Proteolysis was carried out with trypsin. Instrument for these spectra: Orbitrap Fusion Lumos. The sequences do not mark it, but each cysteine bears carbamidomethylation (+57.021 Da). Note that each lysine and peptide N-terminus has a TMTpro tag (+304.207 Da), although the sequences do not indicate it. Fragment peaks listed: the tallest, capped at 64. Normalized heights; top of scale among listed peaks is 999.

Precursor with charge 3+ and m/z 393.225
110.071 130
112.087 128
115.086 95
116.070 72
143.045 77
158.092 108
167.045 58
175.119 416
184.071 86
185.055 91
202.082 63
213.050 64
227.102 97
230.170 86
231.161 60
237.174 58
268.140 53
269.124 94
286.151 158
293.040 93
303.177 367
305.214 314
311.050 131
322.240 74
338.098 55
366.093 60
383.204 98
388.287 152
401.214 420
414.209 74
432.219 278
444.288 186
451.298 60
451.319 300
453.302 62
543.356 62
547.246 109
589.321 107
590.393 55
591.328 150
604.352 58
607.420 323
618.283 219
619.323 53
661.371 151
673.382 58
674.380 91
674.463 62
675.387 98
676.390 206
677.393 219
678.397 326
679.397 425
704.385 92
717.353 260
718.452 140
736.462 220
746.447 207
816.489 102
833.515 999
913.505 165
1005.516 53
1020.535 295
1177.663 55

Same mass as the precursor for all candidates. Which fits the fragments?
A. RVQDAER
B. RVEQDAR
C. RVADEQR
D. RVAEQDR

Result: C, RVADEQR. The matched b and y ions number 4 for A, 4 for B, 8 for C and 5 for D.

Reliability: 99%
Identified fragments:
175.12  y1
303.18  y2
432.22  y3
547.25  y4
618.28  y5
717.35  y6
231.16  b1^2
746.45  b4
158.09  y1-17
286.15  y2-17
414.21  y3-18
543.36  b2-17
718.45  a4
1177.66  p
112.09  imm R-17
305.21  cleaved tag